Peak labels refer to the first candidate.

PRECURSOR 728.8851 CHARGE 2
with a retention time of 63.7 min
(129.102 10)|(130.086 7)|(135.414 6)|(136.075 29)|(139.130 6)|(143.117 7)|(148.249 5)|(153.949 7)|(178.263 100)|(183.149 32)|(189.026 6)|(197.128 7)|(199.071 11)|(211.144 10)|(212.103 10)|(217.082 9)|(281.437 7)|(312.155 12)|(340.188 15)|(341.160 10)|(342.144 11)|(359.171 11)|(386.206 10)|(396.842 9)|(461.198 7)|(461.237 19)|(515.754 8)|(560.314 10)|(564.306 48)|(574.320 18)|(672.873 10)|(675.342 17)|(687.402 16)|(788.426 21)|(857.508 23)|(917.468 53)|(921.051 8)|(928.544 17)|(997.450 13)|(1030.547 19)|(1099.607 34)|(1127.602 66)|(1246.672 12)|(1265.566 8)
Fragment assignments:
  560.314 y_5
  675.342 y_6 +D
  788.426 y_7 +I
  917.468 y_8 +E
  1030.547 y_9 +I
  1127.602 y_10 +P
  564.306 y_10^2+
  217.082 b_2 +ES
  386.206 y_7-17^2+
  199.071 b_2-18
  312.155 b_3-18
  340.188 int. PIE
Hits:
1. ESLPIEIDQLSGR [99%]
Error: -0.9 ppm | Explained intensity: 38% | Bonds covered: 7 of 12 | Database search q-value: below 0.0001 | Protein match: Oxidation resistance protein 1 (OXR1, A0A096NYI7) | Protein positions: 276-288 | Observed mass: 1455.756 Da
Probably mixed in: NPFGNAGLLLGEAGK/2 at m/z 729.39, with b_2 212.103, b_3 359.171, y_5 461.237, y_6 574.320, y_7 687.402, y_9 857.508, y_10 928.544, y_12 1099.607, y_13 1246.672

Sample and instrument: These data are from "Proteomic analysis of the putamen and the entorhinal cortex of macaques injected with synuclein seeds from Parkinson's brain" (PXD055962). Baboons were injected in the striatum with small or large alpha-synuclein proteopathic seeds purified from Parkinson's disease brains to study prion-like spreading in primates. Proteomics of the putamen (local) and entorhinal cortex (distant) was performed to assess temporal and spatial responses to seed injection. Experimental condition: organism: Papio (baboon). The enzyme used for digestion was trypsin. Acquisition details: instrument Orbitrap Fusion Lumos, fragmentation HCD.